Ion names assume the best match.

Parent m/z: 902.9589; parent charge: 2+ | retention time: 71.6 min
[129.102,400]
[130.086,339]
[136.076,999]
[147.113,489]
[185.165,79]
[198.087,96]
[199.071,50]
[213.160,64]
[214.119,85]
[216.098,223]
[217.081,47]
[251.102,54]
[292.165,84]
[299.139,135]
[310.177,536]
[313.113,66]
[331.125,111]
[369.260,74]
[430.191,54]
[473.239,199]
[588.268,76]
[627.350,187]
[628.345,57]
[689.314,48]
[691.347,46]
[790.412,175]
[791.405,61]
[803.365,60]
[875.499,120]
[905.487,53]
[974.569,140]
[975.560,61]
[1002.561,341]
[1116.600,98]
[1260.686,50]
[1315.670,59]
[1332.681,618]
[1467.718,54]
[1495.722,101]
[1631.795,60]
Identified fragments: y1 +K at 147.113; y2 +Y at 310.177; y3 +Y at 473.239; y4 +D at 588.268; y5 +T at 689.314; y6 +N at 803.365; b2 +VL at 213.160; b3 +R at 369.260; b5 +EE at 627.350; b6 +Y at 790.412; b8 +LV at 1002.561; b9 +N at 1116.600; b11 +TD at 1332.681; y1-18 at 129.102; y1-17 at 130.086; y2-18 at 292.165; a2 at 185.165; a8 at 974.569; NT-18 internal at 198.087; TD-18 internal at 199.071; VN internal at 214.119; NT internal at 216.098; TD internal at 217.081; NTD-18 internal at 313.113; NTD internal at 331.125; VNTD internal at 430.191; imm. Y at 136.076
Hits:
1) VLREEYLVNTDYYK, confident, 99%
Modified residues: none
Calculated mass: 1803.9043 Da
Intensity explained: 86%
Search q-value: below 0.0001
Measured neutral mass: 1803.903 Da
Residues whose order the peaks leave open: V1-L2, L7-V8

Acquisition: Species in the dataset: Candida albicans and Proteus mirabilis HI4320. Pellets were bead-beaten in SDS lysis buffer; supernatants were concentrated on C4 SPE. Proteins were reduced, alkylated, acetone-precipitated and digested with trypsin/LysC. Nano-LC on a 50 cm C18 column, positive ESI, Q Exactive HF data-dependent Top15 HCD, label-free. Conditions of this sample: strain: HI4320; medium: KBM cell culture medium; treatment: none (unconditioned medium); time: 5 h. The protein sample was treated with trypsin for digestion. Spectrometer: Q Exactive HF.